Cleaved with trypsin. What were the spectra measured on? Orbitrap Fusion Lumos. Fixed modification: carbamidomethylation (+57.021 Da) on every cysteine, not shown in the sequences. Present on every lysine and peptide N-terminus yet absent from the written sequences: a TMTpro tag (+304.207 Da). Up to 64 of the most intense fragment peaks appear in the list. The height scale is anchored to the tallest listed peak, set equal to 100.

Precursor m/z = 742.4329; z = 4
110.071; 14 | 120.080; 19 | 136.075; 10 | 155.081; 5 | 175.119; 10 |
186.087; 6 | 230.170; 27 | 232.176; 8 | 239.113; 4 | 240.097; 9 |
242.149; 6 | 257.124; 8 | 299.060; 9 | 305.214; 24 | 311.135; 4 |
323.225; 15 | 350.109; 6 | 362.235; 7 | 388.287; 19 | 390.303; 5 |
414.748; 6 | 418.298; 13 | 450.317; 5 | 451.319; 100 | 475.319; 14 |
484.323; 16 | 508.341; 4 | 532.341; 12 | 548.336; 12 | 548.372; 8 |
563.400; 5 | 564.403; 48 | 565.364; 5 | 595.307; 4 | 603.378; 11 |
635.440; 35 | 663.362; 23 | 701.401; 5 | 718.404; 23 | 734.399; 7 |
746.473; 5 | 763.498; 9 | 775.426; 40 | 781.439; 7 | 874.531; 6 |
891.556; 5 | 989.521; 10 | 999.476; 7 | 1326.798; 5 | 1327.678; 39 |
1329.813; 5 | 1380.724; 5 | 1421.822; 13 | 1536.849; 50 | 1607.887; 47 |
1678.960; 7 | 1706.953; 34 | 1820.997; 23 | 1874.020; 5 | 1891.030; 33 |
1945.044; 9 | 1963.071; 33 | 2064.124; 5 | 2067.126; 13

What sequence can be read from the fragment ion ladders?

A neutral mass of 2965.702 Da follows from the precursor at m/z 742.4329 with charge 4+.

The y ladder begins at 19.018 (water plus a proton) and is read from the C-terminus:
y1 451.319: +432.301 = K(+304.21)
y2 564.403: +113.084 = L/I
y3 635.440: +71.037 = A
y4 763.498: +128.058 = Q
y5 891.556: +128.058 = Q
Difference between MH+ and the last y ion: 2075.15 = a gap that this step does not resolve

Here is the b series, read from the N-terminus and starting from a proton (1.007):
b1 362.235: +361.228 = G with the terminal +304.21
b2 475.319: +113.084 = L/I
b3 532.341: +57.022 = G
b4 603.378: +71.037 = A
b5 718.404: +115.026 = D
b6 775.426: +57.022 = G
b8 989.521: +214.095 = possibly D + V (order not shown)
b9 1421.822: +432.301 = K(+304.21)
b10 1536.849: +115.027 = D
b11 1607.887: +71.038 = A
b12 1706.953: +99.066 = V
b13 1820.997: +114.044 = N
b15 1963.071: +142.074 = tentatively A + A

Given the precursor mass, the b ion at 1963.071 and the y ion at 891.556 break bonds that are 113.09 apart: L/I

Reading, N- to C-terminus: GLGADG[214.095]KDAVN[142.074]LQQALK (unresolved stretches are given as masses). I and L are not distinguished.

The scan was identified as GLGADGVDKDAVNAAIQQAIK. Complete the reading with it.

214.095 Da is VD, whose residues add up to 214.095.
142.074 Da is AA, whose residues add up to 142.074.
The peptide's calculated mass is 2965.702 Da.

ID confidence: 99%
Peak labels:
m/z 186.087: int(NA)
m/z 242.149: int(IQ)
m/z 257.124: int(QQ)
m/z 305.214: whole tag
m/z 362.235: b1+
m/z 451.319: y1+
m/z 475.319: b2+
m/z 532.341: b3+
m/z 548.336: int(DK)
m/z 564.403: y2+
m/z 603.378: b4+
m/z 635.440: y3+
m/z 663.362: int(DKD)
m/z 718.404: b5+
m/z 734.399: int(DKDA)
m/z 746.473: y4-NH3+
m/z 763.498: y4+
m/z 775.426: b6+
m/z 874.531: y5-NH3+
m/z 891.556: y5+
m/z 989.521: b8+
m/z 1421.822: b9+
m/z 1536.849: b10+
m/z 1607.887: b11+
m/z 1678.960: a12+
m/z 1706.953: b12+
m/z 1820.997: b13+
m/z 1874.020: b14-H2O+
m/z 1945.044: b15-H2O+
m/z 1963.071: b15+